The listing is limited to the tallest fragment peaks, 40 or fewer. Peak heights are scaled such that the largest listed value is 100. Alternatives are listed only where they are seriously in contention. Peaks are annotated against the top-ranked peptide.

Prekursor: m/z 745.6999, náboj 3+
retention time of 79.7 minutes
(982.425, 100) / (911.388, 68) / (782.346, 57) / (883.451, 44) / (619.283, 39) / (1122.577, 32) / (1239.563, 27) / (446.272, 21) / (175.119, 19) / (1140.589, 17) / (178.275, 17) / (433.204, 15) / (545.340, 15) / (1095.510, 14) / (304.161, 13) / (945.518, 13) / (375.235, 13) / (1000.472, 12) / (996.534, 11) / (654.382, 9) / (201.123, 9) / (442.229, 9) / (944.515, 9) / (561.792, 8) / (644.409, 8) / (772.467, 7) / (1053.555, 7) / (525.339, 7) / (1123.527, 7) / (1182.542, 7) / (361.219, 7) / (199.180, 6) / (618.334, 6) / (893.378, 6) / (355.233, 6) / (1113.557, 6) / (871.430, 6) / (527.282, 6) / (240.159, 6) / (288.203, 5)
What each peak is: 175.119: y1, 304.161: y2, 433.204: y3, 619.283: y4, 782.346: y5, 911.388: y6, 982.425: y7, 1095.510: y8, 1182.542: y9, 1239.563: y10, 355.233: b3, 525.339: b4, 654.382: b5, 883.451: b7, 442.229: b7++, 996.534: b8, 1053.555: b9, 527.282: b9++, 1140.589: b10, 893.378: y6-H2O, 1122.577: b10-H2O, 561.792: b10-H2O++, 618.334: b11-H2O++, 199.180: a2, 201.123: int(SL)
Top candidate: LLQK(+42.01)ENDLGSLAEYWEER (0.90) or (+42.01)-LLQKENDLGSLAEYWEER (0.05)
These differ only in where the modification sits.
Modified residues: acetylation on K4
Chemical formula: C99H151N25O34
Calculated mass: 2234.0855 Da
Precursor mass error: -3.4 ppm
Species: Saccharomyces cerevisiae
Neutral mass: 2234.078 Da
Peptide ends: one end was not made by the enzyme
Order taken from the database: L1-Q3, N6-D7

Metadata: Source species: Saccharomyces cerevisiae. Crosslinking mass spectrometry was used to check the 3D organisation of the phosphorylated MCM2-7 double hexamer bound to Sld3-Sld7, especially the flexible Sld3/7 regions, in support of cryo-EM models. A single BS3-crosslinked preparation was digested and fractionated by size exclusion chromatography, and each fraction was analysed by LC-MS/MS, with some fractions injected twice. Sample details: run type: fraction series; material: purified MCM2-7 double hexamer-Sld3/Sld7 protein complex; treatment: BS3 crosslinking; dose: 5 mM BS3; extract: tryptic peptides, size exclusion enriched crosslinked peptides; fraction: SEC fraction 8. Enzyme used for proteolysis: trypsin. The data come from Orbitrap Fusion Lumos.